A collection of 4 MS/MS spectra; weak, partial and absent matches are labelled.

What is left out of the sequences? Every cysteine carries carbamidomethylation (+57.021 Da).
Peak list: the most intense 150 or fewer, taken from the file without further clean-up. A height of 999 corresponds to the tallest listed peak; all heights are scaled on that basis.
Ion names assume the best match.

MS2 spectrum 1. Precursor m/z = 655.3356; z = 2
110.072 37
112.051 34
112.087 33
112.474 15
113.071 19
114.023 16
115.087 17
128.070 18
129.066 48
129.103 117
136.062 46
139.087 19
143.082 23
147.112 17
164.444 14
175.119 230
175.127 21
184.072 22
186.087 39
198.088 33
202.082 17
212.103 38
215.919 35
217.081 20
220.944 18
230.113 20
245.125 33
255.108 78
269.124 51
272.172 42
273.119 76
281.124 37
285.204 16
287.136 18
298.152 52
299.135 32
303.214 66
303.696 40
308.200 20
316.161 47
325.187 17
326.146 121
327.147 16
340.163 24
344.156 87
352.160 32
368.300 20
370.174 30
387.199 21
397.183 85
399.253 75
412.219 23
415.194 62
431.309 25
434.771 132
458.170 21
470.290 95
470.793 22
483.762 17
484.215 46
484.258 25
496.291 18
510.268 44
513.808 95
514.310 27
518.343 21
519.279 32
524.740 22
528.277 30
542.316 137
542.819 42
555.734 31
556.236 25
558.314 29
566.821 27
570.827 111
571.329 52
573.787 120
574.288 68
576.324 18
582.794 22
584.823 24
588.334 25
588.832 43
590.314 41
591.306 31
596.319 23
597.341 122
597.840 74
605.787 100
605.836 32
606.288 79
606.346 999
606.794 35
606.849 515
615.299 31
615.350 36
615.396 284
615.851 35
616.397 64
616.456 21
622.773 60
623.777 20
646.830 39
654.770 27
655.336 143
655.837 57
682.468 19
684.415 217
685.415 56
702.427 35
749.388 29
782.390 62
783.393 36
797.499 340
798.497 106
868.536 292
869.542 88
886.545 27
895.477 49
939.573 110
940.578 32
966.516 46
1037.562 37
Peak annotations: 175.119 y1 +R, 303.214 y2 +K, 431.309 y3 +K, 518.343 y4 +S, 615.396 y5 +P, 782.390 y6 +S[Phospho], 895.477 y7 +L, 966.516 y8 +A, 483.762 y8 2+, 519.279 y9 2+ +A, 591.306 y11 2+ +GS, 129.066 b2 +AG, 186.087 b3 +G, 273.119 b4 +S, 344.156 b5 +A, 415.194 b6 +A, 528.277 b7 +L, 285.204 y2-H2O, 684.415 y6-H3PO4, 797.499 y7-H3PO4, 399.253 y7-H3PO4 2+, 868.536 y8-H3PO4, 434.771 y8-H3PO4 2+, 939.573 y9-H3PO4, 470.290 y9-H3PO4 2+, 513.808 y10-H3PO4 2+, 542.316 y11-H3PO4 2+, 582.794 y11-NH3 2+, 570.827 y12-H3PO4 2+, 255.108 b4-H2O, 326.146 b5-H2O, 397.183 b6-H2O, 510.268 b7-H2O, 245.125 a4, 316.161 a5, 387.199 a6, 606.346 p-H3PO4 2+, 655.336 p 2+, 115.087 AA-CO internal, 143.082 AA internal, 184.072 GGS-H2O internal, 202.082 GGS internal, 212.103 SAA-H2O internal, 230.113 SAA internal, 287.136 GSAA internal, 112.087 R-NH3 immonium, 327.147 b5-H2O 13C, 470.793 y9-H3PO4 2+ 13C, 514.310 y10-H3PO4 2+ 13C, 542.819 y11-H3PO4 2+ 13C, 571.329 y12-H3PO4 2+ 13C, 606.849 p-H3PO4 2+ 13C, 616.397 y5 13C, 655.837 p 2+ 13C, 685.415 y6-H3PO4 13C, 783.393 y6 13C, 798.497 y7-H3PO4 13C, 869.542 y8-H3PO4 13C, 940.578 y9-H3PO4 13C
ID: AGGSAALS[Phospho]PSKKR
Probability: 99%
Lower-ranked matches: none found
Modified residues: phosphorylation on S8
Mass error: +1.2 ppm
Observed mass: 1308.657 Da

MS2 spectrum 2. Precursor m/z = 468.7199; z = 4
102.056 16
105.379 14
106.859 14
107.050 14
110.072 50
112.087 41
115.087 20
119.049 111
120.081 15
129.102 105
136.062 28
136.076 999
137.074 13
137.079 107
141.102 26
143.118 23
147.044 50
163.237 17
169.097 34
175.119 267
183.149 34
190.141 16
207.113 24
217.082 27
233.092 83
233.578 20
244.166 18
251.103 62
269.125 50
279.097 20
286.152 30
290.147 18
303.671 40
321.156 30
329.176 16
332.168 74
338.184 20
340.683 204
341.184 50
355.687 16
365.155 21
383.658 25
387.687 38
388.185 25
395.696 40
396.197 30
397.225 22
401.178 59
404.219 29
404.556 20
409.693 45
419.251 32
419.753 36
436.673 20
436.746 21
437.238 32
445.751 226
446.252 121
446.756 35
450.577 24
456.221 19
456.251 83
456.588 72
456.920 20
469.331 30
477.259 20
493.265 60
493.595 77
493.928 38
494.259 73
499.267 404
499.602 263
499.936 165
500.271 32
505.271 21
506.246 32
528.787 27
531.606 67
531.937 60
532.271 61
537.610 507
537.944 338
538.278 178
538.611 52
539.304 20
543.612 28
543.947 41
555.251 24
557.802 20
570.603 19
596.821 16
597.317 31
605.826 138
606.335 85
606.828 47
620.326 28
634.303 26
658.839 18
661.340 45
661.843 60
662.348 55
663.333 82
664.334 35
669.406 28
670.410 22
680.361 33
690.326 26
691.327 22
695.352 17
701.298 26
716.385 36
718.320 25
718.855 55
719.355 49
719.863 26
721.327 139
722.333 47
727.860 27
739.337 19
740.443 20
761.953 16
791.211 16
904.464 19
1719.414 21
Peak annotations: 175.119 y1 +R, 290.147 y2 +D, 680.361 y5 +PHR, 340.683 y5 2+, 397.225 y6 2+ +L, 445.751 y7 2+ +P, 279.097 b2 +YD, 718.320 b6, 663.333 y5-NH3, 332.168 y5-NH3 2+, 436.746 y7-H2O 2+, 437.238 y7-NH3 2+, 528.787 y9-H3PO4 2+, 605.826 y11-H3PO4 2+, 701.298 b6-NH3, 251.103 a2, 690.326 a6, 401.178 DER internal, 506.246 PHRD internal, 716.385 PLPHRD internal, 102.056 E immonium, 110.072 H immonium, 112.087 R-NH3 immonium, 136.076 Y immonium, 137.079 Y immonium 13C, 341.184 y5 2+ 13C, 446.252 y7 2+ 13C, 446.756 y7 2+ 13C2, 606.335 y11-H3PO4 2+ 13C, 606.828 y11-H3PO4 2+ 13C2, 664.334 y5-NH3 13C, 691.327 a6 13C
ID: YDERPGPS[Phospho]PLPHRDR
Probability: 99%
Lower-ranked matches: none found
Modified residues: phosphorylation on S8
Mass error: +1.6 ppm
Observed mass: 1870.850 Da

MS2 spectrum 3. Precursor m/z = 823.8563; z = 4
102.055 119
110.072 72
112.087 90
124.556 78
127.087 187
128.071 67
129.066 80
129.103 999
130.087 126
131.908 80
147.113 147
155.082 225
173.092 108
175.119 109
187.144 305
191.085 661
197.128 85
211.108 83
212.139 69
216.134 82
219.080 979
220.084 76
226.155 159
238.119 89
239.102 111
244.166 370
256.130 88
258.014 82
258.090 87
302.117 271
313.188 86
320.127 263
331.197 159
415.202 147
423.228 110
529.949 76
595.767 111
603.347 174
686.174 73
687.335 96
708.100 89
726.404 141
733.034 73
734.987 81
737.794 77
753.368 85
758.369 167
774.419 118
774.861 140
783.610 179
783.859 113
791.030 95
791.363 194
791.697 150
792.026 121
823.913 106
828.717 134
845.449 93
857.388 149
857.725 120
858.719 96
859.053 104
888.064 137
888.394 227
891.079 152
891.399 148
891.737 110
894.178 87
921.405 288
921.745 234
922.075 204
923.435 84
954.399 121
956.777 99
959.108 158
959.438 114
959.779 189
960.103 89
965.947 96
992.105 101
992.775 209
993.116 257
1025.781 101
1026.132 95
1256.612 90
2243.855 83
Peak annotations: -
ID: unknown
Observed mass: 3291.396 Da

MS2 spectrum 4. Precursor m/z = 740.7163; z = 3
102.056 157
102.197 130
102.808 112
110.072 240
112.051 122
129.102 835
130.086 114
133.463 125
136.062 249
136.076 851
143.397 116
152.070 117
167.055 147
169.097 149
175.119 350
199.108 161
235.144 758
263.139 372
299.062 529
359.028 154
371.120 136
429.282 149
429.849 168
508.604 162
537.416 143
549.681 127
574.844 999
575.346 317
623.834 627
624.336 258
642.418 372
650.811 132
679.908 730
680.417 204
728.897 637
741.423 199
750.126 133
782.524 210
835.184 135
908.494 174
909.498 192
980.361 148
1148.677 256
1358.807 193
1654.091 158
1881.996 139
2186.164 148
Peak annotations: -
ID: unassigned
Observed mass: 2219.127 Da

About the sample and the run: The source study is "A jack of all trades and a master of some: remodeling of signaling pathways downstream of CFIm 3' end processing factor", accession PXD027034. Derived from Homo sapiens. Recorded on Q Exactive HF.